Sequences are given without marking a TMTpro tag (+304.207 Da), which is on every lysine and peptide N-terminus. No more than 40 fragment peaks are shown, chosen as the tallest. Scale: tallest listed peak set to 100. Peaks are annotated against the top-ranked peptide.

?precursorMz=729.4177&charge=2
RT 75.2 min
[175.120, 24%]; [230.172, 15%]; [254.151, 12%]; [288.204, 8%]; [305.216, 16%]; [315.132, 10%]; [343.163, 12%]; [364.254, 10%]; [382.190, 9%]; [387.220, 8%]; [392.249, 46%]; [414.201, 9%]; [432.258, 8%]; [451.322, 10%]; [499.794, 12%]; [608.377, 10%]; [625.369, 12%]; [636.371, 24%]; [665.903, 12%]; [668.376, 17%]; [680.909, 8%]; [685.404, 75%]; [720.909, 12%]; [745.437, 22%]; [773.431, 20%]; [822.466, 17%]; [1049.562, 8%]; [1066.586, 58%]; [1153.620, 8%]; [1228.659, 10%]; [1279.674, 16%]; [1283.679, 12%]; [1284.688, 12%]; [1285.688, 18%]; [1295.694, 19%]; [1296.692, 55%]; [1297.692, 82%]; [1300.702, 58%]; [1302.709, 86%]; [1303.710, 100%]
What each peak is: y1 +R (175.120), y4 +LGS (432.258), y7 +PGV (685.404), y8 +H (822.466), y10 +PF (1066.586), b1 +S (392.249), b3 +PF (636.371), b4 +H (773.431), y7-17 (668.376), y10-17 (1049.562), a1 (364.254), a3 (608.377), a4 (745.437), precursor-17^2 (720.909), PGV internal (254.151), PFH internal (382.190), tag ion (305.216)
Best match: SPFHPGVLGSR, 0.99
Modifications: only the fixed ones | Molecular formula: C60[13C]7H105N17[15N]2O17 | Calculated mass: 1456.8111 Da | Precursor error: +6.7 ppm | Matched intensity: 40% | Bond coverage: 5 of 10 | Residues whose order the peaks leave open: P2-F3, P5-V7, L8-S10

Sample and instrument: Sample organism: Mus musculus. Sample conditions: run type: fraction series; material: hippocampus; fraction: 8. Enzyme used for proteolysis: trypsin. Spectra were acquired by HCD fragmentation; the instrument was Orbitrap Exploris 480.